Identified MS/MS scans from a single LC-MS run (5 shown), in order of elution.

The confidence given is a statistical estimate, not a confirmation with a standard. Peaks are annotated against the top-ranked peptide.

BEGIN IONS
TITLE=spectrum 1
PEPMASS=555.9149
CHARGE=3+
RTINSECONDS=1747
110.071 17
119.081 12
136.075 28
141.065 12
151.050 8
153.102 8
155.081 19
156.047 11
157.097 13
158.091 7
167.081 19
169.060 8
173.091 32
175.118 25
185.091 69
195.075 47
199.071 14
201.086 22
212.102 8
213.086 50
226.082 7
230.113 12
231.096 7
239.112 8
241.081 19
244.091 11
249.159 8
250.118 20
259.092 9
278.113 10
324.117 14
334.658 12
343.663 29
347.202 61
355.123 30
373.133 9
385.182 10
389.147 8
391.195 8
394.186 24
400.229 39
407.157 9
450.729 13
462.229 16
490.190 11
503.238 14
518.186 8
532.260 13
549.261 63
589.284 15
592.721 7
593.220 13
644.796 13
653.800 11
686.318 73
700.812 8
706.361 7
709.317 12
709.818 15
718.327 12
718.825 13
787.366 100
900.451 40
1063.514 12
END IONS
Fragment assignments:
175.118 y(1)
347.202 y(3)
462.229 y(4)
549.261 y(5)
686.318 y(6)
343.663 y(6)(2+)
787.366 y(7)
394.186 y(7)(2+)
900.451 y(8)
450.729 y(8)(2+)
1063.514 y(9)
532.260 y(9)(2+)
589.284 y(10)(2+)
653.800 y(11)(2+)
718.327 y(12)(2+)
231.096 b(2)
158.091 y(1)-NH3
334.658 y(6)-H2O(2+)
385.182 y(7)-H2O(2+)
644.796 y(11)-H2O(2+)
709.317 y(12)-H2O(2+)
213.086 b(2)-H2O
155.081 internal TA-H2O
173.091 internal TA
226.082 internal EN-H2O
239.112 internal TH
241.081 internal EE-H2O
244.091 internal EN
250.118 internal NY-CO
259.092 internal EE
278.113 internal NY
355.123 internal EEN-H2O
373.133 internal EEN
389.147 internal ENY-H2O
391.195 internal NYL
407.157 internal ENY
110.071 immonium H
136.075 immonium Y
709.818 y(12)-H2O(2+) M+1
718.825 y(12)(2+) M+1
What it could be:
* [Acetyl]-TSEENYLTHSDTAR	0.99
Theoretical neutral mass: 1664.7278 Da | Matched intensity: 69% | Backbone bonds with an ion: 11 of 13 | Protein: tRNA (adenine(37)-N6)-methyltransferase (TRMO, Q9BU70) | Taxon: Homo sapiens

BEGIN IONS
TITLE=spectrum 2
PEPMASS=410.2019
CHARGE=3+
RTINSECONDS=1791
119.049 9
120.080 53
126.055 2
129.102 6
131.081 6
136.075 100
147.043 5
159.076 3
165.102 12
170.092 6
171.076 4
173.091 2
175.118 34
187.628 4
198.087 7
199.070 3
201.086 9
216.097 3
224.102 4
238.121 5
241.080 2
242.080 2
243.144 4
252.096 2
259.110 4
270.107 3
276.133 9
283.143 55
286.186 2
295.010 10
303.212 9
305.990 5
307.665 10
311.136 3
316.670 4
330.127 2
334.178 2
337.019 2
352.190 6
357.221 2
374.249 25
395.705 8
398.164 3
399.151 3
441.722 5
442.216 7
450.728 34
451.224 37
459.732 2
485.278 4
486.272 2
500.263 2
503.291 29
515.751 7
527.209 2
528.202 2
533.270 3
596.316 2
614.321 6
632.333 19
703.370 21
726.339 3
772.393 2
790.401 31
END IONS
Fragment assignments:
175.118 y(1)
303.212 y(2)
374.249 y(3)
187.628 y(3)(2+)
503.291 y(4)
632.333 y(5)
316.670 y(5)(2+)
703.370 y(6)
352.190 y(6)(2+)
790.401 y(7)
395.705 y(7)(2+)
459.732 y(8)(2+)
533.270 y(9)(2+)
311.136 b(2)
286.186 y(2)-NH3
357.221 y(3)-NH3
485.278 y(4)-H2O
243.144 y(4)-H2O(2+)
614.321 y(5)-H2O
307.665 y(5)-H2O(2+)
772.393 y(7)-H2O
450.728 y(8)-H2O(2+)
451.224 y(8)-NH3(2+)
283.143 a(2)
131.081 internal SA-CO
159.076 internal SA
173.091 internal AE-CO
198.087 internal QS-H2O
201.086 internal AE
216.097 internal QS
276.133 internal FQ
330.127 internal AEE
120.080 immonium F
136.075 immonium Y
What it could be:
* YFQSAEEAKR	0.99
Theoretical neutral mass: 1227.5884 Da | Matched intensity: 81% | Backbone bonds with an ion: 9 of 9 | Protein: tRNA (adenine(37)-N6)-methyltransferase (TRMO, Q9BU70) | Taxon: Homo sapiens

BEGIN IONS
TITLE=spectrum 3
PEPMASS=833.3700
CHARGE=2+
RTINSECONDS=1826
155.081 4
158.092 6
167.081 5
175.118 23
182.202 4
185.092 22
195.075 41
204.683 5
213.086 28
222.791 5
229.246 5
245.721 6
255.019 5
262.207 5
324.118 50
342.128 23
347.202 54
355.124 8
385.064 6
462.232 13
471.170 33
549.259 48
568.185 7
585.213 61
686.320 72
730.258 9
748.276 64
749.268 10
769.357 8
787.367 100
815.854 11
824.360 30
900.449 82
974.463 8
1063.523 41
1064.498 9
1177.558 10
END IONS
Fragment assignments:
175.118 y(1)
347.202 y(3)
462.232 y(4)
549.259 y(5)
686.320 y(6)
787.367 y(7)
900.449 y(8)
1063.523 y(9)
1177.558 y(10)
158.092 y(1)-NH3
769.357 y(7)-H2O
213.086 b(2)-H2O
342.128 b(3)-H2O
471.170 b(4)-H2O
585.213 b(5)-H2O
748.276 b(6)-H2O
749.268 b(6)-NH3
824.360 p-H2O(2+)
What it could be:
* [Acetyl]-TSEENYLTHSDTAR	0.99
Theoretical neutral mass: 1664.7278 Da | Matched intensity: 77% | Backbone bonds with an ion: 9 of 13 | Protein: tRNA (adenine(37)-N6)-methyltransferase (TRMO, Q9BU70) | Taxon: Homo sapiens

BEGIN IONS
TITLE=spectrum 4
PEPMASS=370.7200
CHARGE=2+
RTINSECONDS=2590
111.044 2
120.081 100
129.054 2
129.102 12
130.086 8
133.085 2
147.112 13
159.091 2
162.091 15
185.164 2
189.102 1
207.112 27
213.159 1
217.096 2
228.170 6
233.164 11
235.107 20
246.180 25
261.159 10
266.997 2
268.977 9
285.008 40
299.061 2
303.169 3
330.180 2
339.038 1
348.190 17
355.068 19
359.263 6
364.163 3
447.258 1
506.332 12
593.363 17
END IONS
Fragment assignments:
147.112 y(1)
246.180 y(2)
359.263 y(3)
506.332 y(4)
593.363 y(5)
235.107 b(2)
129.102 y(1)-H2O
130.086 y(1)-NH3
228.170 y(2)-H2O
217.096 b(2)-H2O
364.163 b(3)-H2O
207.112 a(2)
185.164 internal IV-CO
213.159 internal IV
233.164 internal FI-CO
261.159 internal FI
330.180 internal SFI-H2O
348.190 internal SFI
447.258 internal SFIV
120.081 immonium F
What it could be:
* FSFIVK	0.99
Theoretical neutral mass: 739.4269 Da | Matched intensity: 74% | Backbone bonds with an ion: 5 of 5

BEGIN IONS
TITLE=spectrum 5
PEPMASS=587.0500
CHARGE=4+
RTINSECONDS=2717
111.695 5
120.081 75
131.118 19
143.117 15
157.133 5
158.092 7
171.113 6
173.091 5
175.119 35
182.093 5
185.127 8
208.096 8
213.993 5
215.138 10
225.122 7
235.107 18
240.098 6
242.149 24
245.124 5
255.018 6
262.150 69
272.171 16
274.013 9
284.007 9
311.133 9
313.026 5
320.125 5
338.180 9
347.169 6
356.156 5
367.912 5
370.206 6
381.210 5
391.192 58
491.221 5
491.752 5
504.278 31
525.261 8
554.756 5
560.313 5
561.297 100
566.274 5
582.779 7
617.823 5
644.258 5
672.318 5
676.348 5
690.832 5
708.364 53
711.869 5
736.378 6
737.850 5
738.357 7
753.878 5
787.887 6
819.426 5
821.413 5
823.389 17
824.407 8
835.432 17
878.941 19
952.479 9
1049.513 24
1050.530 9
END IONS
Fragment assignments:
175.119 y(1)
262.150 y(2)
391.192 y(3)
504.278 y(4)
561.297 y(5)
708.364 y(6)
823.389 y(7)
878.941 y(15)(2+)
952.479 y(16)(2+)
242.149 b(2)
370.206 b(3)
676.348 b(11)(2+)
711.869 b(12)(2+)
158.092 y(1)-NH3
245.124 y(2)-NH3
821.413 y(14)-H2O(2+)
225.122 b(2)-NH3
143.117 internal AV-CO
157.133 internal IA-CO
171.113 internal AV
185.127 internal IA
320.125 internal DFG
347.169 internal QAF
120.081 immonium F
What it could be:
* IQQAFPMHREIAVDFGLESR via the M+1 peak	0.90
Theoretical neutral mass: 2343.1794 Da | Matched intensity: 65% | Backbone bonds with an ion: 13 of 19 | Protein: tRNA (adenine(37)-N6)-methyltransferase (TRMO, Q9BU70) | Taxon: Homo sapiens

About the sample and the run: Species sampled: Homo sapiens. The proteins had been digested by trypsin. The peptide ions were fragmented by HCD.